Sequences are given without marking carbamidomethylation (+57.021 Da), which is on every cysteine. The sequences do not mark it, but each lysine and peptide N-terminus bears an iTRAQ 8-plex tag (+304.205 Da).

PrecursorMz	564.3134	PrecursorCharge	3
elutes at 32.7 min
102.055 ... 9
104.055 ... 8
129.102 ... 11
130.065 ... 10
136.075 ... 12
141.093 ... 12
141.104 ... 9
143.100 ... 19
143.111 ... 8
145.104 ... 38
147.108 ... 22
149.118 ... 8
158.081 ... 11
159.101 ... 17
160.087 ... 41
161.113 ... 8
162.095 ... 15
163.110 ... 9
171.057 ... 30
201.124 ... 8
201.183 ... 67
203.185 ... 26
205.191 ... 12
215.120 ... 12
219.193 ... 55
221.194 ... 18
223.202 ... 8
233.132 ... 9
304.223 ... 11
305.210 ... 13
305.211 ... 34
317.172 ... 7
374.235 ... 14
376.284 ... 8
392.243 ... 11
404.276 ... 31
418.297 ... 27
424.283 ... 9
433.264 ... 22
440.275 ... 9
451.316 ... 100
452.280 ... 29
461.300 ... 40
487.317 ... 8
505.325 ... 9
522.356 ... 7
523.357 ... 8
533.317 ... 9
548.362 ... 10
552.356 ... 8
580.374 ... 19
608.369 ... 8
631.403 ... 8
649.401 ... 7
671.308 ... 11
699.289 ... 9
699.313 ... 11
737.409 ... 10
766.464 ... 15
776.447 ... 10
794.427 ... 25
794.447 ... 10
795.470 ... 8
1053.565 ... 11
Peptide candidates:
1. VGFEGMSDLK (prob. 99%)
Modified residues: only the fixed ones; Bonds covered: 7 of 9; Protein: E3 ubiquitin-protein ligase MIB1 (Mib1, Q80SY4); Protein's organism: Mus musculus; Neutral mass: 1689.918 Da; Order taken from the database: S7-L9
Peak identities: 451.316 is y1+; 766.464 is y4+; 404.276 is b1+; 461.300 is b2+; 608.369 is b3+; 737.409 is b4+; 794.427 is b5+; 376.284 is a1+; 580.374 is a3+; 102.055 is E immonium; 104.055 is M immonium; 305.211 is tag ion

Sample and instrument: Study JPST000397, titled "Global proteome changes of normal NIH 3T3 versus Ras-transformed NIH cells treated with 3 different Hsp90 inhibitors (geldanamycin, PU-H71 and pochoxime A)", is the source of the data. Species sampled: Mus musculus. Recorded for this sample: material: cultured fibroblast cells; time: 24 h treatment; medium: DMEM with 10% fetal bovine serum; mixed in run: normal NIH-3T3 and Ras-transformed NIH-3T3 cells treated with vehicle (DMSO), geldanamycin, PU-H71 or pochoxime A. The protein sample was treated with trypsin for digestion. Spectrometer: TripleTOF 5600.